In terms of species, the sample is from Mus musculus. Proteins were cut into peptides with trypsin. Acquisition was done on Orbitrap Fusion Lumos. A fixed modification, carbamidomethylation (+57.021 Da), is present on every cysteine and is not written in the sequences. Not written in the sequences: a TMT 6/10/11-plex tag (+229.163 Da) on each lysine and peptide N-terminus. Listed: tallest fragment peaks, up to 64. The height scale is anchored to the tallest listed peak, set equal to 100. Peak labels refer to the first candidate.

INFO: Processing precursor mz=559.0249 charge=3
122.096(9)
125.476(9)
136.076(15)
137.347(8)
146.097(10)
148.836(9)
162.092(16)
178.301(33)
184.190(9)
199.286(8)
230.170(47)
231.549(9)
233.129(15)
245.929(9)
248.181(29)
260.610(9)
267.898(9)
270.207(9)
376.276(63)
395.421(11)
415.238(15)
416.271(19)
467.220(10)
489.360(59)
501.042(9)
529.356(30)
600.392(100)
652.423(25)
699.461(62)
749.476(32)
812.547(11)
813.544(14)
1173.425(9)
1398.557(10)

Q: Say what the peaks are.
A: y1+ +K = 376.276, y2+ +I = 489.360, y3+ +Y = 652.423, y4+ +P = 749.476, b2+ +VS = 416.271, b3+ +L = 529.356, b4+ +A = 600.392, b5+ +V = 699.461, b6+ +L = 812.547, immonium Y = 136.076, whole tag = 230.170

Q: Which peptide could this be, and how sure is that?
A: VSLAVLNPYIK (confidence 0.99)